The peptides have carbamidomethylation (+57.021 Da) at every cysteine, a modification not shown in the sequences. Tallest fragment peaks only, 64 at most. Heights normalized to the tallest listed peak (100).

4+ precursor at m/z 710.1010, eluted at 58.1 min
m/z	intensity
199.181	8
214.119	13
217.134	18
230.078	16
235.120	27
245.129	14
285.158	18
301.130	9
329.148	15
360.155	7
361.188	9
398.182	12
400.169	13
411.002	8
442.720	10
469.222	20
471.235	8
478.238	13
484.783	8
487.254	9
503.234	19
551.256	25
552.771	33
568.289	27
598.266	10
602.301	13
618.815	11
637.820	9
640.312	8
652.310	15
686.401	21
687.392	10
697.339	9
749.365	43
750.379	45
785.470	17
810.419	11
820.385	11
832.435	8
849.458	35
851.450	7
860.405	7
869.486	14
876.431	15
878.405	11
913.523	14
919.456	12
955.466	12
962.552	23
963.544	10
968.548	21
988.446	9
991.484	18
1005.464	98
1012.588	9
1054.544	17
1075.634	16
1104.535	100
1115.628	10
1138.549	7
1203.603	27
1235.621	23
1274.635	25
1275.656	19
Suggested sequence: NAVEHPDIEVVAVNDPFIEPHYAVY
Match probability: 0.99
Elemental formula: C131H189N31O40
Monoisotopic mass: 2836.3708 Da
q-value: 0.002
Source protein: Glyceraldehyde-3-phosphate dehydrogenase (FUG_LOCUS356247, A0A2H3FL45)
Residues: 21-45
Organism: Gibberella zeae
Termini: one end was not made by the enzyme
Fragment matches: 214.12 (internal-VN), 217.13 (internal-PF-CO), 230.08 (internal-ND), 235.12 (internal-HP), 245.13 (internal-PF), 285.16 (b3), 301.13 (internal-HY), 329.15 (internal-VND), 360.16 (internal-DPF), 398.18 (internal-PHY), 469.22 (internal-PHYA), 471.24 (internal-HYAV), 487.25 (internal-PFIE), 503.23 (b9^2), 551.26 (b5), 552.77 (b10^2), 568.29 (internal-PHYAV), 602.30 (b11^2), 637.82 (b12^2), 652.31 (y5), 749.37 (y6), 860.41 (y7-H2O), 876.43 (b8), 878.41 (y7), 988.45 (b9-NH3), 991.48 (y8), 1005.46 (b9), 1104.54 (b10), 1138.55 (y9), 1203.60 (b11), 1235.62 (y10), 1274.64 (b12)

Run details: The sample was sourced from Fusarium graminearum. Recorded for this sample: extract: stress granule-enriched fraction. The proteins underwent trypsin digestion. For these measurements the instrument was Q Exactive.